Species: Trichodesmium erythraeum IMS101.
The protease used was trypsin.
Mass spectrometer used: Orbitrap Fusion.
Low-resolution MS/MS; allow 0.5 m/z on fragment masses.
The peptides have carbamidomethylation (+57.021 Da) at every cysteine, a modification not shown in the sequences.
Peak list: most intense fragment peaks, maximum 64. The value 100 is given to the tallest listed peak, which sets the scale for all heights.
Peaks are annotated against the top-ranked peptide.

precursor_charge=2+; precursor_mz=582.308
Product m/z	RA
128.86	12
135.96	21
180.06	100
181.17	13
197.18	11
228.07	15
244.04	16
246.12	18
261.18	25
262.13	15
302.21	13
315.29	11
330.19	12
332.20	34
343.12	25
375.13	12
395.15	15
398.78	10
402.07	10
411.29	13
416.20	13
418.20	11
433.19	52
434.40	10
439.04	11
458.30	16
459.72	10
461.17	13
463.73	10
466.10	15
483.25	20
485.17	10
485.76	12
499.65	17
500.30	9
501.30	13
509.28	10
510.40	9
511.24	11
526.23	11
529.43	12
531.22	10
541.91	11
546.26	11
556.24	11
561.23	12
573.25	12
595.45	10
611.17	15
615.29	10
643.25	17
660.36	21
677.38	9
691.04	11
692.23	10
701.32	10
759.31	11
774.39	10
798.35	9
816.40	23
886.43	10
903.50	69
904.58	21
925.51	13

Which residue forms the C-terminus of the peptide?
K, lysine.

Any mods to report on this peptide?
Yes, this peptide has oxidation on M2.

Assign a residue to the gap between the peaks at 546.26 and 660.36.
The separation is 114.10, consistent with asparagine (N) at residue mass 114.04.

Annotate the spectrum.
261.18 y2 or b2, 330.19 b3-18, 332.20 y3, 416.20 y4-17, 433.19 y4, 546.26 y5, 573.25 precursor-18^2, 660.36 y6, 759.31 y7, 816.40 y8, 886.43 b9-17 or y9-17, 903.50 y9, 904.58 y9 isotope

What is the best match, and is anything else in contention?
1. LM(ox)SGVNITANK - 99%

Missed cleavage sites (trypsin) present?
No missed sites.

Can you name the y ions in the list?
y3, y4, y5, y6, y7, y8 and y9.

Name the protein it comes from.
Serine hydroxymethyltransferase (glyA, Q111H1), residues 334 to 344.